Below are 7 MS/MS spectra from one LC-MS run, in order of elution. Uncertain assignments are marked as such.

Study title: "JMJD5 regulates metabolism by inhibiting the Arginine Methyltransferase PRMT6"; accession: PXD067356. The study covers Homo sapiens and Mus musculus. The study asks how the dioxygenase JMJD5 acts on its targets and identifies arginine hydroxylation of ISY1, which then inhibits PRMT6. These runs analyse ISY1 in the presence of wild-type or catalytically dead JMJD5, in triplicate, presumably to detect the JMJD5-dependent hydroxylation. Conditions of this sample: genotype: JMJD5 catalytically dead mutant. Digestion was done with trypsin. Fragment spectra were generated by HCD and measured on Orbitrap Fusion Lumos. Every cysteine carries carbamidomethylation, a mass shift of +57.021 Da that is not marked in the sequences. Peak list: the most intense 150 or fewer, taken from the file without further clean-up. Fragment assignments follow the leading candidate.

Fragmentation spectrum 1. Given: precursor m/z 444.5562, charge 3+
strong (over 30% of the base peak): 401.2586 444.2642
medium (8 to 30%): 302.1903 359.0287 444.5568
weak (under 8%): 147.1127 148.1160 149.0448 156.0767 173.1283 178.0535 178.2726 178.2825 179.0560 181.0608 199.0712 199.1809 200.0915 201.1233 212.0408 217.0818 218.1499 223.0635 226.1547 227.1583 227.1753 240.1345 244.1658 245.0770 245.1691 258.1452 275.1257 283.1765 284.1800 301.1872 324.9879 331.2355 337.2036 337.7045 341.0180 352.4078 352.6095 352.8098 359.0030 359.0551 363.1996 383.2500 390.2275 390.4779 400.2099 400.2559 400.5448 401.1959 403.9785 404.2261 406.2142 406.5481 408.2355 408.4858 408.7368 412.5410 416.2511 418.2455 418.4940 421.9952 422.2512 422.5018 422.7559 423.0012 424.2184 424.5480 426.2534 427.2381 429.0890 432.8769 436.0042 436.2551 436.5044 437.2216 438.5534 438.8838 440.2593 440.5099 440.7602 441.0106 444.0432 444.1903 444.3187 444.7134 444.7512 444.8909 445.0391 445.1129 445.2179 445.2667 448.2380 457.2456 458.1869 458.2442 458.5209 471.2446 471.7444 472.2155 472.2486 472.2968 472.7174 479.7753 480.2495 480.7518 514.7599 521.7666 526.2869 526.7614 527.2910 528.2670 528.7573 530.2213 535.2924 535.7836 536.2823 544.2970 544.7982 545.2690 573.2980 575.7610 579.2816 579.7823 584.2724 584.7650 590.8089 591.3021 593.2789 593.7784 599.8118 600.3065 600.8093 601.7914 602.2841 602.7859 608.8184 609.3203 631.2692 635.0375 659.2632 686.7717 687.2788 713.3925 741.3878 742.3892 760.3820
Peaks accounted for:
444.56  precursor+++
593.28  b9++
444.89  precursor+++ isotope
544.30  y8++
147.11  y1+
217.08  a2+
593.78  b9++ isotope
337.20  y5++
659.26  b5+
535.29  y8-H2O++
608.82  y9++
544.80  y8++ isotope
472.22  b7++
406.21  y9+++
535.78  y8-NH3++
245.08  b2+
600.31  y9-NH3++
599.81  y9-H2O++
631.27  a5+
479.78  y7++
438.88  precursor-NH3+++
258.15  y2-H2O+
406.55  y9+++ isotope
438.55  precursor-H2O+++
584.27  b9-H2O++
363.20  y8+++
609.32  y9++ isotope
584.77  b9-NH3++
600.81  y9-NH3++ isotope
528.76  b8++
530.22  b4+
148.12  y1+ isotope
536.28  y8-NH3++ isotope
472.72  b7++ isotope
337.70  y5++ isotope
Proposed peptide: DEEREQRLEK (prob. 90%)

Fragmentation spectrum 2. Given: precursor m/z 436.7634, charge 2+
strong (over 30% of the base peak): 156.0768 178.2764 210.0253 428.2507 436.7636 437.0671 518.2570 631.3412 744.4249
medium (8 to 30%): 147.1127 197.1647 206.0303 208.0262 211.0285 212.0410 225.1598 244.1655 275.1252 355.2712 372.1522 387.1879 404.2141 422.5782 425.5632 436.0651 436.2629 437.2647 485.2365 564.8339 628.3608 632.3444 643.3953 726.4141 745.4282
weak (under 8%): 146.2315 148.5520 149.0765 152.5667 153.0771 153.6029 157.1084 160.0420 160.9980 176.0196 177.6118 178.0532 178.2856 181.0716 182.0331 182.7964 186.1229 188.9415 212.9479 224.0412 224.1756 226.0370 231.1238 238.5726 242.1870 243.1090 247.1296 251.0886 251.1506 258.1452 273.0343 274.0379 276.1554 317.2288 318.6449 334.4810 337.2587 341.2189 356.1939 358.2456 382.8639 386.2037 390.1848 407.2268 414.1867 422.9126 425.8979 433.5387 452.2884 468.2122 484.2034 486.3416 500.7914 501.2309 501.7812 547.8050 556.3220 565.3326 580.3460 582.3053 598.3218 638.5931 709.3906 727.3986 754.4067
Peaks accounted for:
744.42  y6+
631.34  y5+
436.76  precursor++
518.26  y4+
428.25  precursor-NH3++
147.11  y1+
745.43  y6+ isotope
437.26  precursor++ isotope
387.19  y3-NH3+
726.41  b6+
225.16  b2-NH3+
404.21  y3+
372.15  internal-NQE
355.27  b3+
632.34  y5+ isotope
485.24  internal-INQE
356.19  internal-INQ
276.16  y2+
242.19  b2+
709.39  b6-NH3+
452.29  b4-NH3+
243.11  internal-NQ
258.15  y2-H2O+
580.35  b5-NH3+
386.20  y3-H2O+
501.23  y4-NH3+
224.18  b2-H2O+
337.26  b3-H2O+
727.40  y6-NH3+
341.22  internal-LIN
Proposed peptide: KLINQEK (prob. 50%) / KLLNQEK (prob. 50%)
Leucine and isoleucine cannot be told apart here.

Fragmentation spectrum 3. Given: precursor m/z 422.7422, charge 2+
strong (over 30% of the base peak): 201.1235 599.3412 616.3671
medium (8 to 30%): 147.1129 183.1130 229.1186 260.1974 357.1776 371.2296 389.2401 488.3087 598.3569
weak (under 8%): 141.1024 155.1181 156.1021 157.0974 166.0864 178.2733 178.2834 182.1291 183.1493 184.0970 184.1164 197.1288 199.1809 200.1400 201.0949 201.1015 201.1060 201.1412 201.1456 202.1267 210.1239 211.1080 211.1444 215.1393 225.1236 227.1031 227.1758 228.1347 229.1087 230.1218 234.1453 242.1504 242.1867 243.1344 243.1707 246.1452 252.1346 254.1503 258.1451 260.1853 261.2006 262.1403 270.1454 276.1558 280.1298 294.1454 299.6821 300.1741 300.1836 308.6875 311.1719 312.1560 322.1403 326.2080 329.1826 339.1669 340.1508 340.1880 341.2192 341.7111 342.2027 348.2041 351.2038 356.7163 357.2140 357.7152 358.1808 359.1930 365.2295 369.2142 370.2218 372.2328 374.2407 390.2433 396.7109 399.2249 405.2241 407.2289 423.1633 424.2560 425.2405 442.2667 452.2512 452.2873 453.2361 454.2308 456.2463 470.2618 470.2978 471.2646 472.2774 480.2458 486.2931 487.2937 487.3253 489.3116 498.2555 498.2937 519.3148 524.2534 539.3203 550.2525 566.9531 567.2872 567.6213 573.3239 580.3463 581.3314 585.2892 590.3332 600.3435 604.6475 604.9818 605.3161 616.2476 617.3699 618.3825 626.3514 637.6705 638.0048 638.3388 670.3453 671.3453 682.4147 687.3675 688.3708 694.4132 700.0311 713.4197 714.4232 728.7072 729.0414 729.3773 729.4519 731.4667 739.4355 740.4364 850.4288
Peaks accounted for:
201.12  a2+
616.37  y5+
599.34  y5-NH3+
488.31  y4+
260.20  y2+
598.36  y5-H2O+
229.12  b2+
357.18  b3+
371.23  y3-H2O+
147.11  y1+
389.24  y3+
299.68  y5-H2O++
339.17  b3-H2O+
228.13  internal-QV
340.15  b3-NH3+
617.37  y5+ isotope
211.11  b2-H2O+
600.34  y5-NH3+ isotope
202.13  a2+ isotope
470.26  internal-LQVE
200.14  internal-QV-CO
489.31  y4+ isotope
242.19  y2-H2O+
242.15  internal-LQ
342.20  internal-VEL
365.23  y6++
729.45  y6+
261.20  y2+ isotope
456.25  b4+
243.13  internal-EL
308.69  y5++
356.72  y6-NH3++
372.23  y3-H2O+ isotope
225.12  internal-EL-H2O
215.14  internal-EL-CO
358.18  b3+ isotope
390.24  y3+ isotope
230.12  b2+ isotope
341.22  internal-LQV
300.18  y5-H2O++ isotope
585.29  b5+
470.30  y4-H2O+
329.18  a3+
471.26  internal-LQVE isotope
300.17  y5-NH3++
243.17  y2-NH3+
Proposed peptide: DLQVELK (prob. 99%)

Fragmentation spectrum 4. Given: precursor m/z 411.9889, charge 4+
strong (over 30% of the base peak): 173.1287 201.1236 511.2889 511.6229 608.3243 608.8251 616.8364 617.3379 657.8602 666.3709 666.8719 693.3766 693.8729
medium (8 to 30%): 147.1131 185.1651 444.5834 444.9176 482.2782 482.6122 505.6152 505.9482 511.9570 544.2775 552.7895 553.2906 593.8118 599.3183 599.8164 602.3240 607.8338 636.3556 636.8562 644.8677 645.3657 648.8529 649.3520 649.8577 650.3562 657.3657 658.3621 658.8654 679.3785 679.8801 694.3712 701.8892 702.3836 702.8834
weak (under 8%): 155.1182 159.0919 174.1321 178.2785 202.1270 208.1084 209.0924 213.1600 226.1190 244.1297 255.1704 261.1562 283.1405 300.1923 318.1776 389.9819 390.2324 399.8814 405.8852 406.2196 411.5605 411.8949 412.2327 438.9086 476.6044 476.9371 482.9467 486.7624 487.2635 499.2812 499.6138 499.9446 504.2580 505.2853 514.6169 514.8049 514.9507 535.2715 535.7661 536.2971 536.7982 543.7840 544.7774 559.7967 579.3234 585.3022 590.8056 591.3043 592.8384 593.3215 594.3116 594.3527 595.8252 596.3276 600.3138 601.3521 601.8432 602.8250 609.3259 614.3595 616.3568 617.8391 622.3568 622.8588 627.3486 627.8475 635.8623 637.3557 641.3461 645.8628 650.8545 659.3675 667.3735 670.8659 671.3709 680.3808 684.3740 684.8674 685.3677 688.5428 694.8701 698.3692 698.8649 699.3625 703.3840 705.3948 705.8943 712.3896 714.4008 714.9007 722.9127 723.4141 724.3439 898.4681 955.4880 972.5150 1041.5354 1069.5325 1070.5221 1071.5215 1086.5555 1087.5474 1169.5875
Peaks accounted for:
511.29  y13+++
173.13  a2+
616.84  y10++
511.62  y13+++ isotope
666.37  y11++
608.32  y10-NH3++
657.86  y11-NH3++
666.87  y11++ isotope
617.34  y10++ isotope
608.83  y10-NH3++ isotope
201.12  b2+
482.28  y12+++
658.36  y11-NH3++ isotope
482.61  y12+++ isotope
185.17  internal-IV-CO
658.87  y11-NH3++ 2nd isotope
444.58  y11+++
147.11  y1+
511.96  y13+++ 2nd isotope
444.92  y11+++ isotope
617.84  y10++ 2nd isotope
722.91  y12++
667.37  y11++ 2nd isotope
659.37  y11-NH3++ 3rd isotope
174.13  a2+ isotope
609.33  y10-NH3++ 2nd isotope
723.41  y12++ isotope
482.95  y12+++ 2nd isotope
213.16  internal-IV
300.19  internal-SIV
261.16  y2+
714.40  y12-NH3++
159.09  immonium W
202.13  b2+ isotope
244.13  y2-NH3+
318.18  y3+
714.90  y12-NH3++ isotope
559.80  y9-NH3++
504.26  y4+
724.34  y6+
Proposed peptide: LSIVPVRRGYWGNK (prob. 99%)

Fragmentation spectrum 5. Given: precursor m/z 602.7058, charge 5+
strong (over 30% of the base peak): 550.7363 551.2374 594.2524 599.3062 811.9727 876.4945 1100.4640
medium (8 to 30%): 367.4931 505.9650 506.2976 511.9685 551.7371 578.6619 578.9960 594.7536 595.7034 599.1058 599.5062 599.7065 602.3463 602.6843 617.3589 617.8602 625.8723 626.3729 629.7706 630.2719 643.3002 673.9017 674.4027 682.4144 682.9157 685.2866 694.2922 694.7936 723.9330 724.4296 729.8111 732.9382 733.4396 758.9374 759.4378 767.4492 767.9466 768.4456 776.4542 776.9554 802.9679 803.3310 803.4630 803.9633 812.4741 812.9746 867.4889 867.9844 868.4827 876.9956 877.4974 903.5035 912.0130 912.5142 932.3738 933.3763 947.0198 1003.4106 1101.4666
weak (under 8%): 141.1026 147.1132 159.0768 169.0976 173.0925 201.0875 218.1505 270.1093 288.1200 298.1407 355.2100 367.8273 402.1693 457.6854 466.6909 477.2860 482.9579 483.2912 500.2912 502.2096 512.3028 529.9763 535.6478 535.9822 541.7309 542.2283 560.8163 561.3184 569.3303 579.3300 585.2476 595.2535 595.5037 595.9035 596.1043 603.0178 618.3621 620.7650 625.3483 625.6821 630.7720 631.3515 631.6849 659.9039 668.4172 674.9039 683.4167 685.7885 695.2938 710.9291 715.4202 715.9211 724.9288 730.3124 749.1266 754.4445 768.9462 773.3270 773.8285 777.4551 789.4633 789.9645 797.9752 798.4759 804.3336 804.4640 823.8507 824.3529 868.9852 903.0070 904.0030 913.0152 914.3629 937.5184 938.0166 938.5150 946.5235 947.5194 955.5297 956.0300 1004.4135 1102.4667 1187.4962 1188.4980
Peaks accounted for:
550.74  y9++
551.24  y9++ isotope
599.31  precursor-NH3^5
811.97  b14++
594.25  y10++
876.49  b15++
1100.46  y9+
877.00  b15++ isotope
767.95  b13-NH3++
599.11  precursor-H2O^5
599.51  precursor-NH3^5 isotope
812.47  b14++ isotope
932.37  y7+
867.98  b15-NH3++
629.77  y11++
803.33  y6+
617.36  b10-NH3++
682.41  b11++
625.87  b10++
776.45  b13++
767.45  b13-H2O++
803.46  b14-NH3++
776.96  b13++ isotope
868.48  b15-NH3++ isotope
1003.41  y8+
594.75  y10++ isotope
673.90  b11-NH3++
551.74  y9++ 2nd isotope
694.29  y12++
682.92  b11++ isotope
724.43  b12-NH3++
1101.47  y9+ isotope
803.96  b14-NH3++ isotope
617.86  b10-NH3++ isotope
599.71  precursor-NH3^5 2nd isotope
732.94  b12++
768.45  b13-NH3++ isotope
630.27  y11++ isotope
626.37  b10++ isotope
674.40  b11-NH3++ isotope
903.50  b16-NH3++
867.49  b15-H2O++
912.01  b16++
685.29  y12-H2O++
367.49  y9+++
723.93  b12-H2O++
912.51  b16++ isotope
933.38  y7+ isotope
733.44  b12++ isotope
877.50  b15++ 2nd isotope
643.30  y5+
729.81  y13++
947.02  b17-NH3++
812.97  b14++ 2nd isotope
802.97  b14-H2O++
694.79  y12++ isotope
773.33  y14++
724.93  b12-NH3++ isotope
904.00  b16-NH3++ isotope
502.21  y8++
201.09  internal-AE
947.52  b17-NH3++ isotope
804.33  y6+ isotope
218.15  y2+
1004.41  y8+ isotope
685.79  y12-H2O++ isotope
903.01  b16-H2O++
730.31  y13++ isotope
560.82  b9-NH3++
1187.50  y10+
595.25  y10++ 2nd isotope
955.53  b17++
355.21  y3+
777.46  b13++ 2nd isotope
541.73  y9-H2O++
868.99  b15-NH3++ 2nd isotope
773.83  y14++ isotope
1102.47  y9+ 2nd isotope
298.14  internal-PAE
367.83  y9+++ isotope
946.52  b17-H2O++
956.03  b17++ isotope
159.08  internal-SA
804.46  b14-NH3++ 2nd isotope
569.33  b9++
466.69  y7++
542.23  y9-H2O++ isotope
402.17  y6++
288.12  internal-SAE
913.02  b16++ 2nd isotope
169.10  internal-PA
630.77  y11++ 2nd isotope
618.36  b10-NH3++ 2nd isotope
457.69  y7-H2O++
585.25  y10-H2O++
823.85  y15++
683.42  b11++ 2nd isotope
147.11  y1+
695.29  y12++ 2nd isotope
914.36  y7-H2O+
141.10  internal-PA-CO
620.77  y11-H2O++
270.11  internal-SAE-H2O
768.95  b13-NH3++ 2nd isotope
173.09  internal-AE-CO
1188.50  y10+ isotope
674.90  b11-NH3++ 2nd isotope
561.32  b9-NH3++ isotope
824.35  y15++ isotope
Proposed peptide: QQRINLDRLIITSAEASPAECCQHAK (prob. 99%)

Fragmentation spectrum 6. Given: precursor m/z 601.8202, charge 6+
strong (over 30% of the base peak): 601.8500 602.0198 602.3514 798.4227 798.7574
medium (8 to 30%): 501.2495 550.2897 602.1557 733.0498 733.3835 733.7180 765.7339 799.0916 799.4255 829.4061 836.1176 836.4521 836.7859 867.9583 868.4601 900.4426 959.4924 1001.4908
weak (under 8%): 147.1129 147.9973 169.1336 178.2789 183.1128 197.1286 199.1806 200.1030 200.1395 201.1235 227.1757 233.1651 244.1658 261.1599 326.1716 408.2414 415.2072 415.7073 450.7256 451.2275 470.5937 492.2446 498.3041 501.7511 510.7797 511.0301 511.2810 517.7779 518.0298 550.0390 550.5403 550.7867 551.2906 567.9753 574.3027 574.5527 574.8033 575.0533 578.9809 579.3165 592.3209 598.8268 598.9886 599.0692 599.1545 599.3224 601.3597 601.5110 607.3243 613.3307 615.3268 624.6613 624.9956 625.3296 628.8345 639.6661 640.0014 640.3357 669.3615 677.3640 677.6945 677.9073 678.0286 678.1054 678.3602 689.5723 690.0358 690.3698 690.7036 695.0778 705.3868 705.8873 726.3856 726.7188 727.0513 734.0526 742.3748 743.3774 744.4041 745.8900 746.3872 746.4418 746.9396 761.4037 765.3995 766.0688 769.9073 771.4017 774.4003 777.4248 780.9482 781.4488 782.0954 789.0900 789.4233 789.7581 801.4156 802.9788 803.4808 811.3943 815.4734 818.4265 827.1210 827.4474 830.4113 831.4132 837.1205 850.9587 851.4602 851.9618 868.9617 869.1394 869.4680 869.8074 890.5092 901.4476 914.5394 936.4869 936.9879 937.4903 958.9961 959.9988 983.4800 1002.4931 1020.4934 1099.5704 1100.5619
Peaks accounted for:
798.76  b21+++ isotope
798.42  b21+++
733.38  b19+++ isotope
799.09  b21+++ 2nd isotope
836.45  b22+++ isotope
733.05  b19+++
829.41  y7+
1001.49  y9+
867.96  b15++
868.46  b15++ isotope
900.44  y8+
836.12  b22+++
733.72  b19+++ 2nd isotope
836.79  b22+++ 2nd isotope
799.43  b21+++ 3rd isotope
765.73  b20+++ isotope
501.25  y9++
765.40  b20+++
1002.49  y9+ isotope
625.00  b16+++ isotope
766.07  b20+++ 2nd isotope
624.66  b16+++
599.32  precursor-NH3^6 2nd isotope
830.41  y7+ isotope
837.12  b22+++ 3rd isotope
598.99  precursor-NH3^6
901.45  y8+ isotope
868.96  b15++ 2nd isotope
742.37  y6+
936.99  b16++ isotope
734.05  b19+++ 3rd isotope
936.49  b16++
705.39  y13++
415.21  y7++
690.04  b18+++
501.75  y9++ isotope
450.73  y8++
613.33  y5+
169.13  internal-PV-CO
1100.56  y10+
937.49  b16++ 2nd isotope
869.47  b23+++ isotope
690.70  b18+++ 2nd isotope
147.11  y1+
599.15  precursor-NH3^6 isotope
498.30  y4+
690.37  b18+++ isotope
625.33  b16+++ 2nd isotope
326.17  internal-PVE
705.89  y13++ isotope
470.59  y13+++
492.24  y9-H2O++
811.39  y7-H2O+
869.14  b23+++
769.91  y14++
197.13  internal-PV
607.32  y11++
451.23  y8++ isotope
869.81  b23+++ 2nd isotope
183.11  internal-VT-H2O
831.41  y7+ 2nd isotope
983.48  y9-H2O+
201.12  internal-VT
743.38  y6+ isotope
1020.49  b8+
415.71  y7++ isotope
Proposed peptide: YTLRSHFDGVRALAFHPVEPVLVTASEDHTLK (prob. 90%)

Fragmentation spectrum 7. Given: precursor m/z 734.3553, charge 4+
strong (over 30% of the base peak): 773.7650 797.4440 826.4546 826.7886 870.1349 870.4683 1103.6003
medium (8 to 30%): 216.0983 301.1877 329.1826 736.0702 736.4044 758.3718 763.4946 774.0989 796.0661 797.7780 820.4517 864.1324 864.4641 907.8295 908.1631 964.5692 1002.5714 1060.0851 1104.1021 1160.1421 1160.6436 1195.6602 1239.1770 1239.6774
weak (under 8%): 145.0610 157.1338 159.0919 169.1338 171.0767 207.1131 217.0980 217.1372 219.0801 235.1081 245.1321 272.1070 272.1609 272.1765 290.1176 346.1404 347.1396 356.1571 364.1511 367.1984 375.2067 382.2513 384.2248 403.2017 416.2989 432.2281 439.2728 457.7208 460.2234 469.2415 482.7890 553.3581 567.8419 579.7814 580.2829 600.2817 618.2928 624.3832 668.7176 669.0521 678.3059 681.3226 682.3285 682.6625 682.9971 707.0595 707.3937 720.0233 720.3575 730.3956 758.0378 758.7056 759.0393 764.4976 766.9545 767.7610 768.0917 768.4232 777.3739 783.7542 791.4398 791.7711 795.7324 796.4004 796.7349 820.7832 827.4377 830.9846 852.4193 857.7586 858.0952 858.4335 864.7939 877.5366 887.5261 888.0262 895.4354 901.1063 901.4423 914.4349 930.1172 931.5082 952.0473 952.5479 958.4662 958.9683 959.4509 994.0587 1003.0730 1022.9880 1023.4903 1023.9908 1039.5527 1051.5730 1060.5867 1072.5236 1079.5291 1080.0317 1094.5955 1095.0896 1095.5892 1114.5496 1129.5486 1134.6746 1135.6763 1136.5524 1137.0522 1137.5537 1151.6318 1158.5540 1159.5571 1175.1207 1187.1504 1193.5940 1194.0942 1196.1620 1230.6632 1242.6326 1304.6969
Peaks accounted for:
758.37  y21+++ isotope
796.07  y22+++ isotope
758.04  y21+++
795.73  y22+++
758.71  y21+++ 2nd isotope
796.40  y22+++ 2nd isotope
1137.05  y21++ isotope
858.10  y23+++ isotope
1023.49  y19++ isotope
579.78  y11++
1022.99  y19++
858.43  y23+++ 2nd isotope
1136.55  y21++
346.14  b3-H2O+
777.37  y8+
857.76  y23+++
207.11  a2+
720.36  b18+++ isotope
682.66  y19+++ isotope
682.33  y19+++
159.09  immonium W
1158.55  y11+
217.10  b2-H2O+
580.28  y11++ isotope
457.72  y9++
1137.55  y21++ 2nd isotope
720.02  b18+++
678.31  y7+
235.11  b2+
1080.03  b18++ isotope
958.47  y18++
958.97  y18++ isotope
1023.99  y19++ 2nd isotope
1079.53  b18++
914.43  y9+
364.15  b3+
796.73  y22+++ 3rd isotope
1159.56  y11+ isotope
759.04  y21+++ 3rd isotope
683.00  y19+++ 2nd isotope
Proposed peptide: FSEWLNIENSERTGLPFHVDNSASGK (prob. 90%)